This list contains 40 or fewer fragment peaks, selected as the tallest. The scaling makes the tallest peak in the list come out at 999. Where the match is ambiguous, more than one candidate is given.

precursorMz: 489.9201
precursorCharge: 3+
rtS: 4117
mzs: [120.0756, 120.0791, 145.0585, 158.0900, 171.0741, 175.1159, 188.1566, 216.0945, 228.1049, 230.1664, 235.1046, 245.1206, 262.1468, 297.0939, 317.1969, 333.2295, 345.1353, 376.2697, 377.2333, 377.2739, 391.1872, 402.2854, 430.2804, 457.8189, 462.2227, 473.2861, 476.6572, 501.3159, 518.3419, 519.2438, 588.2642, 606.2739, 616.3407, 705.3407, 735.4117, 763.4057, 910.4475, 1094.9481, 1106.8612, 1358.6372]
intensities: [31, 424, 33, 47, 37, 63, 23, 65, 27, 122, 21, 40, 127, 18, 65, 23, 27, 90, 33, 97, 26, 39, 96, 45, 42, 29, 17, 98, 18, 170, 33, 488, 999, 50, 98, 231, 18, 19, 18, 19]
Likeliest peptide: [TMT6plex]-SIADFVSGAESR - 99%
Modified residues: a TMT 6/10/11-plex tag on the N-terminus
Mass error: -12.5 ppm
Backbone bonds with an ion: 11 of 11
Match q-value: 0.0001
Observed mass: 1466.738 Da
Residues the ladder does not order: none
Matched peaks:
616.3407: b4
606.2739: y6
120.0791: immonium F
763.4057: b5
519.2438: y5
262.1468: y2
230.1664: whole tag
735.4117: a5
501.3159: b3
430.2804: b2
216.0945: internal SGA
317.1969: b1
175.1159: y1
705.3407: y7
158.0900: y1-NH3
462.2227: y4
245.1206: y2-NH3
402.2854: a2
588.2642: y6-H2O
145.0585: internal SG
345.1353: internal SGAE
391.1872: y3

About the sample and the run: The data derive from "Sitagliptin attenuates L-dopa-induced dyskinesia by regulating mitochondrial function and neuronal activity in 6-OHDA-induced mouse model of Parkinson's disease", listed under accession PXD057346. Derived from Mus musculus. Recorded for this sample: run type: fraction series; material: striatum; mixed conditions: vehicle + L-dopa and sitagliptin + L-dopa; fraction: fraction 01. For digestion, trypsin was used. The mass spectrometer used was Orbitrap Exploris 240, with HCD as the fragmentation method.